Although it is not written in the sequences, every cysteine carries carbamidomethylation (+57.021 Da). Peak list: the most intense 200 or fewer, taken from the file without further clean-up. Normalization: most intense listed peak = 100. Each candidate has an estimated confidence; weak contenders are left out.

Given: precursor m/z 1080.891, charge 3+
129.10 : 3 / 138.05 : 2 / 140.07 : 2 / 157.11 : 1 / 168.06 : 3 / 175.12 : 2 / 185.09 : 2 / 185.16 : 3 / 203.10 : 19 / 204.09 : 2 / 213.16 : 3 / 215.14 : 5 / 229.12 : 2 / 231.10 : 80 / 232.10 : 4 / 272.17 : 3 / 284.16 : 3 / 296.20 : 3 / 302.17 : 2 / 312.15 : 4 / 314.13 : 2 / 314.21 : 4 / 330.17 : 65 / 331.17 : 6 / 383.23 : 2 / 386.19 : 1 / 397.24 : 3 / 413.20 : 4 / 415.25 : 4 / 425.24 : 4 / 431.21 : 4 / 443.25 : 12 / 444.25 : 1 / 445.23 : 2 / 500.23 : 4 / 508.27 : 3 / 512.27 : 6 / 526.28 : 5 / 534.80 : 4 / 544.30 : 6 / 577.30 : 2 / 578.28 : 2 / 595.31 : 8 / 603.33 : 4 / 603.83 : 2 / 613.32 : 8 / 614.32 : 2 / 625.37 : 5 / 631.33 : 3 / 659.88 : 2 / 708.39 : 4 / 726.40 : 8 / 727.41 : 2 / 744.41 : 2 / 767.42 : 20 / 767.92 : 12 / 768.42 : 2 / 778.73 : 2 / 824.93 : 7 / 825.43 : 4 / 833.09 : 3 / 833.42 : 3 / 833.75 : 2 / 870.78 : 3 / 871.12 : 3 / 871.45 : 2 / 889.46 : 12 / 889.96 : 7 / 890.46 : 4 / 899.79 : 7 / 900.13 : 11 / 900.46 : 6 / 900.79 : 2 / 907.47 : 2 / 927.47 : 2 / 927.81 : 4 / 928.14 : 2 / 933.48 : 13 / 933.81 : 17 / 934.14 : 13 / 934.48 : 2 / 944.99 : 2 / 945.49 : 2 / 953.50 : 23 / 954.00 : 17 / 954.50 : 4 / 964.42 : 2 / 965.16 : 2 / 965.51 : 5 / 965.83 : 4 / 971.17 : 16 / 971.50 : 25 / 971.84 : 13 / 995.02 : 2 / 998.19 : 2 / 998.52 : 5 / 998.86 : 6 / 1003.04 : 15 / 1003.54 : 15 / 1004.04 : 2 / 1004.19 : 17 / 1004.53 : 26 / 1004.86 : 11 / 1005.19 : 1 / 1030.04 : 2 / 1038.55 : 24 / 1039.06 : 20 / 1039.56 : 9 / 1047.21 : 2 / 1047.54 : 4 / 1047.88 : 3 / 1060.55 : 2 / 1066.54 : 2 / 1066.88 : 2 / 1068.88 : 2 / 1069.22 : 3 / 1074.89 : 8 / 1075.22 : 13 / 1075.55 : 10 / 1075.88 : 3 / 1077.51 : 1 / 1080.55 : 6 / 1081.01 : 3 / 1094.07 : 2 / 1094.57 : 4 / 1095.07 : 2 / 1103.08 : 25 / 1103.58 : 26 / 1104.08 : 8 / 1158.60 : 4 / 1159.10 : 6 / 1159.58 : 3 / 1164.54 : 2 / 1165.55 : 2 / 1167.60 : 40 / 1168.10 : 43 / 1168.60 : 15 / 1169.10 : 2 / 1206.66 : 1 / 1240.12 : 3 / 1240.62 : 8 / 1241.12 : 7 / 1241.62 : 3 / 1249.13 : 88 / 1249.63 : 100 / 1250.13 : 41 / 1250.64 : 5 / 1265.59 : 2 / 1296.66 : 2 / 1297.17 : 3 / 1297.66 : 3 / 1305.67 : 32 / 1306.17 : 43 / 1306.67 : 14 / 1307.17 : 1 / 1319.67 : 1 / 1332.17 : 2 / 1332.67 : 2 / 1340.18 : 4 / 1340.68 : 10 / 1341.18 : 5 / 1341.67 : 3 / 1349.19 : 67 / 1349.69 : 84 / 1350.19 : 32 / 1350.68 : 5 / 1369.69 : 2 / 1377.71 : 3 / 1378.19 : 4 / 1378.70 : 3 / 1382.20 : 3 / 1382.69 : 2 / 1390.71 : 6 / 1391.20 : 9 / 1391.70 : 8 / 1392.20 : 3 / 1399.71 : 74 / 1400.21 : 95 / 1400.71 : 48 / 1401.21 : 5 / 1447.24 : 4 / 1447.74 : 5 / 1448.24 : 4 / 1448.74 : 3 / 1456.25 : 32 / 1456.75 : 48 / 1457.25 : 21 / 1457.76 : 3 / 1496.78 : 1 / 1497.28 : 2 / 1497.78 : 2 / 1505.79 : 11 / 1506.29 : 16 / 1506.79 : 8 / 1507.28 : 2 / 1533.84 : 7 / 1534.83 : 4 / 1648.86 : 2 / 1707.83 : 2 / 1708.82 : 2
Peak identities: 157.11 [y1-H2O]; 175.12 [y1]; 185.16 [int(VL-CO)]; 203.10 [a2]; 213.16 [int(VL)]; 215.14 [int(LT)]; 229.12 [int(EV)]; 231.10 [b2]; 232.10 [b2 isotope]; 272.17 [y2]; 296.20 [int(VLT-H2O)]; 302.17 [a3]; 312.15 [b3-H2O]; 314.21 [int(VLT)]; 330.17 [b3]; 331.17 [b3 isotope]; 415.25 [a4]; 425.24 [b4-H2O]; 443.25 [b4]; 444.25 [b4 isotope]; 526.28 [b5-H2O]; 534.80 [y8^2+]; 544.30 [b5]; 603.33 [y9^2+]; 603.83 [y9^2+ isotope]; 613.32 [b6-H2O]; 614.32 [b6-H2O isotope]; 625.37 [y5]; 631.33 [b6]; 659.88 [y10^2+]; 726.40 [b7-H2O]; 727.41 [b7-H2O isotope]; 744.41 [b7]; 767.42 [y12^2+]; 767.92 [y12^2+ isotope]; 768.42 [y12^2+ 2nd isotope]; 824.93 [y13^2+]; 825.43 [y13^2+ isotope]; 889.46 [y14^2+]; 889.96 [y14^2+ isotope]; 890.46 [y14^2+ 2nd isotope]; 907.47 [b8]; 944.99 [y15-NH3^2+]; 945.49 [y15-NH3^2+ isotope]; 953.50 [y15^2+]; 954.00 [y15^2+ isotope]; 954.50 [y15^2+ 2nd isotope]; 971.17 [y24^3+]; 971.50 [y24^3+ isotope]; 971.84 [y24^3+ 2nd isotope]; 1003.04 [y16^2+]; 1003.54 [y16^2+ isotope]; 1004.04 [y16^2+ 2nd isotope]; 1004.19 [y25^3+]; 1004.53 [y25^3+ isotope]; 1004.86 [y25^3+ 2nd isotope]; 1005.19 [y25^3+ 3rd isotope]; 1030.04 [y17-NH3^2+]; 1038.55 [y17^2+]; 1039.06 [y17^2+ isotope]; 1039.56 [y17^2+ 2nd isotope]; 1047.21 [y26^3+]; 1047.54 [y26^3+ isotope]; 1047.88 [y26^3+ 2nd isotope]; 1074.89 [p-H2O^3+]; 1075.22 [p-H2O^3+ isotope]; 1075.55 [p-H2O^3+ 2nd isotope]; 1075.88 [p-H2O^3+ 3rd isotope]; 1094.07 [y18-H2O^2+]; 1094.57 [y18-NH3^2+]; 1095.07 [y18-NH3^2+ isotope]; 1103.08 [y18^2+]; 1103.58 [y18^2+ isotope]; 1104.08 [y18^2+ 2nd isotope]; 1158.60 [y19-H2O^2+]; 1159.10 [y19-H2O^2+ isotope]; 1167.60 [y19^2+]; 1168.10 [y19^2+ isotope]; 1168.60 [y19^2+ 2nd isotope]; 1169.10 [y19^2+ 3rd isotope]; 1240.12 [y20-H2O^2+]; 1240.62 [y20-NH3^2+]; 1241.12 [y20-NH3^2+ isotope]; 1241.62 [y20-NH3^2+ 2nd isotope]; 1249.13 [y20^2+]; 1249.63 [y20^2+ isotope]; 1250.13 [y20^2+ 2nd isotope]; 1250.64 [y20^2+ 3rd isotope]; 1296.66 [y21-H2O^2+]; 1297.17 [y21-NH3^2+]; 1297.66 [y21-NH3^2+ isotope]; 1305.67 [y21^2+]; 1306.17 [y21^2+ isotope]; 1306.67 [y21^2+ 2nd isotope]; 1307.17 [y21^2+ 3rd isotope]; 1340.18 [y22-H2O^2+]; 1340.68 [y22-NH3^2+]; 1341.18 [y22-NH3^2+ isotope]; 1341.67 [y22-NH3^2+ 2nd isotope]; 1349.19 [y22^2+]; 1349.69 [y22^2+ isotope]; 1350.19 [y22^2+ 2nd isotope]; 1350.68 [y22^2+ 3rd isotope]; 1390.71 [y23-H2O^2+]; 1391.20 [y23-H2O^2+ isotope]; 1391.70 [y23-H2O^2+ 2nd isotope]; 1392.20 [y23-H2O^2+ 3rd isotope]; 1399.71 [y23^2+]; 1400.21 [y23^2+ isotope]; 1400.71 [y23^2+ 2nd isotope]; 1401.21 [y23^2+ 3rd isotope]; 1447.24 [y24-H2O^2+]; 1447.74 [y24-H2O^2+ isotope]; 1448.24 [y24-H2O^2+ 2nd isotope]; 1448.74 [y24-H2O^2+ 3rd isotope]; 1456.25 [y24^2+]; 1456.75 [y24^2+ isotope]; 1457.25 [y24^2+ 2nd isotope]; 1457.76 [y24^2+ 3rd isotope]; 1496.78 [y25-H2O^2+]; 1497.28 [y25-H2O^2+ isotope]; 1497.78 [y25-H2O^2+ 2nd isotope]; 1505.79 [y25^2+]; 1506.29 [y25^2+ isotope]; 1506.79 [y25^2+ 2nd isotope]; 1507.28 [y25^2+ 3rd isotope]; 1533.84 [y12]; 1534.83 [y12 isotope]; 1648.86 [y13]; 1707.83 [b15]; 1708.82 [b15 isotope]
Call: TEVLTSLYEEAVKEDNTIHWTRPQKPR (firm)
Mods: none; Formula: C143H226N40O46; Monoisotopic mass: 3239.6575 Da; Cleavages seen: 21 of 26; Protein match: Alpha-2-macroglobulin (A2M, Q7SIH1); Taxon: Bos taurus; Observed mass: 3239.651 Da

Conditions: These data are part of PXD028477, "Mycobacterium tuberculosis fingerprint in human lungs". Species in the dataset: Homo sapiens and Mycobacterium tuberculosis H37Rv. The sample: material: exhaled breath condensate; extract: total protein, trypsin digest. The protein sample was treated with trypsin for digestion. The instrument used was Q Exactive HF-X.